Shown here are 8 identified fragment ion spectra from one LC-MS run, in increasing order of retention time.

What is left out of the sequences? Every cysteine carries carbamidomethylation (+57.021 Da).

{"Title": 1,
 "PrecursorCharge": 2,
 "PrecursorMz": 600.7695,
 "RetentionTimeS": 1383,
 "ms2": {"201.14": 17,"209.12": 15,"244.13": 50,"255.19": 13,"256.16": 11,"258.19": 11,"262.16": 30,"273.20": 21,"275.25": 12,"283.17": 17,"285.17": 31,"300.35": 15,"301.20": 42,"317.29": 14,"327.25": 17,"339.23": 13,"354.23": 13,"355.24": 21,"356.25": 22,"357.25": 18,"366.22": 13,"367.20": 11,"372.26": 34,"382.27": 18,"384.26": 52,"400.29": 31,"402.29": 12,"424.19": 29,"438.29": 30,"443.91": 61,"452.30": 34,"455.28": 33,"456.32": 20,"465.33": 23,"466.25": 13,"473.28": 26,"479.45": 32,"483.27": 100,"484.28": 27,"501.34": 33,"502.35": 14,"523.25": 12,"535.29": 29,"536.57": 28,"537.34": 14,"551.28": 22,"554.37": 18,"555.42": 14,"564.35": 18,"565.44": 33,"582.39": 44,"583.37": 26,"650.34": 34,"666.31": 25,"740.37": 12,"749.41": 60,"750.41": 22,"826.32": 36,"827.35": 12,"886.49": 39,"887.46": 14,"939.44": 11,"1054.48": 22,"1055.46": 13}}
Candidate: AGDAHVDCLDK - 0.99
Fragment annotation:
m/z 443.91: y7++
m/z 749.41: y6+
m/z 244.13: b3+
m/z 886.49: y7+
m/z 826.32: b8+
m/z 650.34: y5+
m/z 452.30: b5+
m/z 565.44: y10++
m/z 479.45: y8++
m/z 262.16: y2+
m/z 424.19: a5+
m/z 535.29: y4+
m/z 666.31: b7+
m/z 750.41: y6+ M+1
m/z 551.28: b6+
m/z 1054.48: b10+
m/z 887.46: y7+ M+1
m/z 827.35: b8+ M+1
m/z 939.44: b9+

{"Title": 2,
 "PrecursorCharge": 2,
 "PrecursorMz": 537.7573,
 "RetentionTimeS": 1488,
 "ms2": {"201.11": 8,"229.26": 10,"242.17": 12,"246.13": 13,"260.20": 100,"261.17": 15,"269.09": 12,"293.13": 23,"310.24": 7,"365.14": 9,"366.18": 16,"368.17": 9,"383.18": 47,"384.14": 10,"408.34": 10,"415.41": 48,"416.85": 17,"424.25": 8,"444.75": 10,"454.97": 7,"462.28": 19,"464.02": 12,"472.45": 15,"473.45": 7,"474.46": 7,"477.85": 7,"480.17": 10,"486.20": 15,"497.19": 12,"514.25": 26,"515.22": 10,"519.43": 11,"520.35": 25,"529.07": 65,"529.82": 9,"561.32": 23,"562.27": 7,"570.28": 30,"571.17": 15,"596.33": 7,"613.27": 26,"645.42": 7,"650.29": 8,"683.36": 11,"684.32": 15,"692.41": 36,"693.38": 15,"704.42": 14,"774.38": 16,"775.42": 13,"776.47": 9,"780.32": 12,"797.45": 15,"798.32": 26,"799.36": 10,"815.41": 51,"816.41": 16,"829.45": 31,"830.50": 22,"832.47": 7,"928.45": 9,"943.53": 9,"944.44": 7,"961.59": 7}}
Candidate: MNHMVSDIK - 0.99
Fragment annotation:
m/z 260.20: y2+
m/z 529.07: parent-H2O++
m/z 815.41: b7+
m/z 415.41: y7++
m/z 383.18: b3+
m/z 692.41: y6+
m/z 829.45: y7+
m/z 798.32: b7-NH3+
m/z 613.27: b5+
m/z 514.25: b4+
m/z 561.32: y5+
m/z 462.28: y4+
m/z 816.41: b7+ M+1
m/z 366.18: b3-NH3+
m/z 693.38: y6+ M+1
m/z 472.45: y8++
m/z 486.20: a4+
m/z 246.13: b2+
m/z 497.19: b4-NH3+
m/z 242.17: y2-H2O+
m/z 683.36: b6-NH3+
m/z 799.36: b7-NH3+ M+1
m/z 515.22: b4+ M+1
m/z 384.14: b3+ M+1
m/z 365.14: b3-H2O+
m/z 943.53: y8+
m/z 928.45: b8+
m/z 562.27: y5+ M+1
m/z 596.33: b5-NH3+

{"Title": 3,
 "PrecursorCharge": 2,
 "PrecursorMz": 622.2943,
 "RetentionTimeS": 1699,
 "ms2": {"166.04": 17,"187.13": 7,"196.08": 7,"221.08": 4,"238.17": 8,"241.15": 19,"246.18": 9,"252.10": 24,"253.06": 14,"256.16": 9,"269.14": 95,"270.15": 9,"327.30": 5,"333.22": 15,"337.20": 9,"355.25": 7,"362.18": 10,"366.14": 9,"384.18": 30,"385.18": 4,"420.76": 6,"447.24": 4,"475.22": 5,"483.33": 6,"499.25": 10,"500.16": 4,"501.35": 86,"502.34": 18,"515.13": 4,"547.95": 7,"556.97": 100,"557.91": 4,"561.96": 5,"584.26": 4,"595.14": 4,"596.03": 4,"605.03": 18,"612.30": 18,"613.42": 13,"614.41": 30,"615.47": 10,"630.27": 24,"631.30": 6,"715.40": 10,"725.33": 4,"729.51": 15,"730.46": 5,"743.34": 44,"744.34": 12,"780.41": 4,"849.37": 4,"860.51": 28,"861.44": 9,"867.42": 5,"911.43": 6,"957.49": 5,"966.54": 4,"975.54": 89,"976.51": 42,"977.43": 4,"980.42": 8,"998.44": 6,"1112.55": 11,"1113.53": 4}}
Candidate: MHDMDIPASVK - 0.99
Fragment annotation:
m/z 556.97: y10++
m/z 269.14: b2+
m/z 975.54: y9+
m/z 501.35: y5+
m/z 743.34: b6+
m/z 976.51: y9+ M+1
m/z 384.18: b3+
m/z 614.41: y6+
m/z 860.51: y8+
m/z 630.27: b5+
m/z 252.10: b2-NH3+
m/z 241.15: a2+
m/z 612.30: b5-H2O+
m/z 502.34: y5+ M+1
m/z 729.51: y7+
m/z 333.22: y3+
m/z 744.34: b6+ M+1
m/z 1112.55: y10+
m/z 615.47: y6+ M+1
m/z 366.14: b3-H2O+
m/z 246.18: y2+
m/z 861.44: y8+ M+1
m/z 980.42: b9-H2O+
m/z 420.76: b7++
m/z 631.30: b5+ M+1
m/z 911.43: b8+
m/z 483.33: y5-H2O+
m/z 998.44: b9+
m/z 730.46: y7+ M+1
m/z 957.49: y9-H2O+
m/z 385.18: b3+ M+1
m/z 1113.53: y10+ M+1
m/z 515.13: b4+
m/z 725.33: b6-H2O+

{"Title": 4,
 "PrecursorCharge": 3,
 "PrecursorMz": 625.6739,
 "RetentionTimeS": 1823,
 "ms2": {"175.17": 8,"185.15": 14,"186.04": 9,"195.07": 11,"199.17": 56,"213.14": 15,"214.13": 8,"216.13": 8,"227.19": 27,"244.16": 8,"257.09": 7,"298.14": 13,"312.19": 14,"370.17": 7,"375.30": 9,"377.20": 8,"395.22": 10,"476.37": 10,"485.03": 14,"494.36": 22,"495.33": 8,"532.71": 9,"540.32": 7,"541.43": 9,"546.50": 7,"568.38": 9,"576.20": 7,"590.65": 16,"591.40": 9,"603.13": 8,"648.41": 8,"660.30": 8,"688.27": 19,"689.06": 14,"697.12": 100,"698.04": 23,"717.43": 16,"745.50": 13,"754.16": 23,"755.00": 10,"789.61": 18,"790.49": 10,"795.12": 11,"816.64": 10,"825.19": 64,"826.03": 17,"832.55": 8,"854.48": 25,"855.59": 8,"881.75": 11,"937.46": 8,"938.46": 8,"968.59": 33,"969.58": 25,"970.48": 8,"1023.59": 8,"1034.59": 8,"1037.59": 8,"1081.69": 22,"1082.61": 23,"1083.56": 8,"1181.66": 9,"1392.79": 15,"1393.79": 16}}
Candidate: IIAANPDVINHNVETVR - 0.99
Fragment annotation:
m/z 697.12: y12++
m/z 825.19: y15++
m/z 199.17: a2+
m/z 968.59: y8+
m/z 227.19: b2+
m/z 969.58: y8+ M+1
m/z 854.48: y7+
m/z 754.16: y13++
m/z 1081.69: y9+
m/z 789.61: y14++
m/z 717.43: y6+
m/z 1393.79: y12+ M+1
m/z 1392.79: y12+
m/z 185.15: b4++
m/z 485.03: y8++
m/z 298.14: b3+
m/z 881.75: y16++
m/z 541.43: y9++
m/z 375.30: y3+
m/z 855.59: y7+ M+1
m/z 175.17: y1+
m/z 648.41: y11++

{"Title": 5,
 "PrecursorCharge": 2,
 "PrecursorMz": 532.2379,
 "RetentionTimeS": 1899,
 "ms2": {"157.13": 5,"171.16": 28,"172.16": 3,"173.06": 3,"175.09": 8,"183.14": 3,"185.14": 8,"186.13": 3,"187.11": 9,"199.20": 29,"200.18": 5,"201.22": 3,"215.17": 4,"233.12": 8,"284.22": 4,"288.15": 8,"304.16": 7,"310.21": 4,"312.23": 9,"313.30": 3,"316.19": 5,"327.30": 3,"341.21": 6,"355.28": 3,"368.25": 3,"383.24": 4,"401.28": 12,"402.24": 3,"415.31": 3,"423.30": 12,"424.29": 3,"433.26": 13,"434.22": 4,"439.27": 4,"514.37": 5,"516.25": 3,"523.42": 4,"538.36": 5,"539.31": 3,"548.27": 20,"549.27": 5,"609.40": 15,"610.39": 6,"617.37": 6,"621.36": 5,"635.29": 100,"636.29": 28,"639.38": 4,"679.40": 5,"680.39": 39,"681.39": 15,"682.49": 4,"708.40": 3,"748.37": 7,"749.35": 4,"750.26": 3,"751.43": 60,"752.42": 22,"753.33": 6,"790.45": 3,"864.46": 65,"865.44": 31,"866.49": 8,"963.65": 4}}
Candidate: (pyro)-QGFISDEER - 0.99
Fragment annotation:
m/z 635.29: y5+
m/z 636.29: y5+ M+1
m/z 548.27: y4+
m/z 433.26: y3+
m/z 401.28: a4+
m/z 175.09: y1+
m/z 288.15: a3+
m/z 304.16: y2+
m/z 748.37: y6+
m/z 617.37: y5-H2O+
m/z 157.13: y1-H2O+
m/z 549.27: y4+ M+1
m/z 316.19: b3+
m/z 434.22: y3+ M+1
m/z 749.35: y6+ M+1
m/z 516.25: b5+
m/z 415.31: y3-H2O+

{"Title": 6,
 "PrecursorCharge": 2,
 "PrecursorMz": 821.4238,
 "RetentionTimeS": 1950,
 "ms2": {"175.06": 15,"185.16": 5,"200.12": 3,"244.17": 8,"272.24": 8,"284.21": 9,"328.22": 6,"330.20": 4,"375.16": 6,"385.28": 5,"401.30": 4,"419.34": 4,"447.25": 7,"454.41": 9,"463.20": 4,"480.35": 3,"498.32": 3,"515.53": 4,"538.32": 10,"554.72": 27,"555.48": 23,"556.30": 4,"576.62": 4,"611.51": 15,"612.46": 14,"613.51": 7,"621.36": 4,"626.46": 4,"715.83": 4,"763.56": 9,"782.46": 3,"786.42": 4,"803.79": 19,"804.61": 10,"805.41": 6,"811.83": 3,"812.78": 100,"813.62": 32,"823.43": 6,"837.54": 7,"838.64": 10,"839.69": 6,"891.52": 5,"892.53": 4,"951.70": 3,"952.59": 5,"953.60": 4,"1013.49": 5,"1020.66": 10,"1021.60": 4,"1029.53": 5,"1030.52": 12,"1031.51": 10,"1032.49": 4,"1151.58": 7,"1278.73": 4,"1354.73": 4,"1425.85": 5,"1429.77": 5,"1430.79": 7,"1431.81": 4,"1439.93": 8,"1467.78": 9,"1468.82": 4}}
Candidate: VIDYMEQHQLLPR - 0.99
Fragment annotation:
m/z 812.78: parent-H2O++
m/z 175.06: y1+
m/z 1020.66: y8+
m/z 1467.78: b12+
m/z 763.56: y6+
m/z 272.24: y2+
m/z 1151.58: y9+
m/z 328.22: b3+
m/z 185.16: a2+
m/z 1429.77: y11+
m/z 891.52: y7+
m/z 385.28: y3+
m/z 626.46: y5+
m/z 1468.82: b12+ M+1
m/z 1021.60: y8+ M+1
m/z 498.32: y4+
m/z 480.35: y4-H2O+

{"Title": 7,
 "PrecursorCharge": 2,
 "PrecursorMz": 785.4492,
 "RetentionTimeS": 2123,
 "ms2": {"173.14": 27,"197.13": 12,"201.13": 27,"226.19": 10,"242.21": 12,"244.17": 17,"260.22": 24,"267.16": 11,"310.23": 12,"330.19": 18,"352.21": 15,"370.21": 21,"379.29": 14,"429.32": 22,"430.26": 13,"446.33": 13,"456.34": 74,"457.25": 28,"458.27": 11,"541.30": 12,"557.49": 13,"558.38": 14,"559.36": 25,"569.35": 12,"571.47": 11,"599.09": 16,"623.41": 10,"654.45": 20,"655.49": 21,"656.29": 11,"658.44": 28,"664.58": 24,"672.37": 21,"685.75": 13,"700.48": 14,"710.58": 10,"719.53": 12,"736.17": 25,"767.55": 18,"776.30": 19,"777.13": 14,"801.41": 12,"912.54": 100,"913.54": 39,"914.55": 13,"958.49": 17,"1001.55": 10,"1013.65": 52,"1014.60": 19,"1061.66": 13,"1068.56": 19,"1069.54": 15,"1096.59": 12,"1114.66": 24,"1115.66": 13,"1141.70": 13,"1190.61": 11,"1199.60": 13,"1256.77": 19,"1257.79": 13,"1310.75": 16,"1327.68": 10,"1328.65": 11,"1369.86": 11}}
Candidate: VTLDKTPDMLPVLK - 0.99
Fragment annotation:
m/z 912.54: y8+
m/z 456.34: y4+
m/z 1013.65: y9+
m/z 913.54: y8+ M+1
m/z 457.25: y4+ M+1
m/z 658.44: b6+
m/z 173.14: a2+
m/z 201.13: b2+
m/z 736.17: y13++
m/z 260.22: y2+
m/z 1114.66: b10+
m/z 429.32: b4+
m/z 1014.60: y9+ M+1
m/z 1256.77: y11+
m/z 1310.75: b12+
m/z 700.48: y6+
m/z 1115.66: b10+ M+1
m/z 557.49: b5+
m/z 685.75: y12++
m/z 1257.79: y11+ M+1
m/z 1141.70: y10+
m/z 242.21: y2-H2O+
m/z 1096.59: b10-H2O+
m/z 569.35: y5+
m/z 1369.86: y12+
m/z 571.47: y10++
m/z 1001.55: b9+

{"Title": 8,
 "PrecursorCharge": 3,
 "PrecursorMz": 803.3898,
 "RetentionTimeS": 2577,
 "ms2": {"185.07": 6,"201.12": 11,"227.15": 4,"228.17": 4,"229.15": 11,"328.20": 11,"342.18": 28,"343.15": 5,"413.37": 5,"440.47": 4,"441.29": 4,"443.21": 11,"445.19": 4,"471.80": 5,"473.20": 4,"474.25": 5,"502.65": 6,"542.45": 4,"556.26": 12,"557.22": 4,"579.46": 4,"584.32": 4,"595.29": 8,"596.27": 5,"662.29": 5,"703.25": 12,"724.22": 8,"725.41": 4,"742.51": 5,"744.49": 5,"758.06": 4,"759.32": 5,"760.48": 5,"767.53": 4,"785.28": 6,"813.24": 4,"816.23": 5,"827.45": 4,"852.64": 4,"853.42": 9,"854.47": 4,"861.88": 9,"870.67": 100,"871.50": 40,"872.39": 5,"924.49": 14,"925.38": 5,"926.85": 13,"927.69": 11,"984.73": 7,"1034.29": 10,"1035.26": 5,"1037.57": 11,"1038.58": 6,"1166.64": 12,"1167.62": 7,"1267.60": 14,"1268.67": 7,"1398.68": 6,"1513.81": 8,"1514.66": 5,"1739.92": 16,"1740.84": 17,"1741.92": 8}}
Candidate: IDIVDIPEDMTELAEEYREK - 0.99
Fragment annotation:
m/z 870.67: y14++
m/z 342.18: b3+
m/z 1740.84: y14+ M+1
m/z 1739.92: y14+
m/z 1267.60: y10+
m/z 924.49: y7+
m/z 926.85: y15++
m/z 1166.64: y9+
m/z 556.26: b5+
m/z 229.15: b2+
m/z 1037.57: y8+
m/z 201.12: a2+
m/z 1034.29: y17++
m/z 853.42: y6+
m/z 861.88: y14-NH3++ or y14-H2O++
m/z 595.29: y4+
m/z 1513.81: y12+
m/z 1268.67: y10+ M+1
m/z 1167.62: y9+ M+1
m/z 984.73: y16++
m/z 1038.58: y8+ M+1
m/z 1398.68: y11+
m/z 1514.66: y12+ M+1
m/z 925.38: y7+ M+1
m/z 413.37: a4+
m/z 557.22: b5+ M+1
m/z 854.47: y6+ M+1
m/z 441.29: b4+

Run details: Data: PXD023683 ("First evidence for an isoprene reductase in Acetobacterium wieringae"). Recorded for this sample: organism: enrichment culture (Acetobacterium wieringae and Comamonas sp.); material: cells; medium: H2/bicarbonate minimal medium; treatment: isoprene; time: 10 days. Proteolysis was carried out with trypsin. The measurements used Orbitrap Fusion Lumos as the mass spectrometer and HCD for fragmentation. Fragment masses are of low resolution, good to about 0.5 m/z.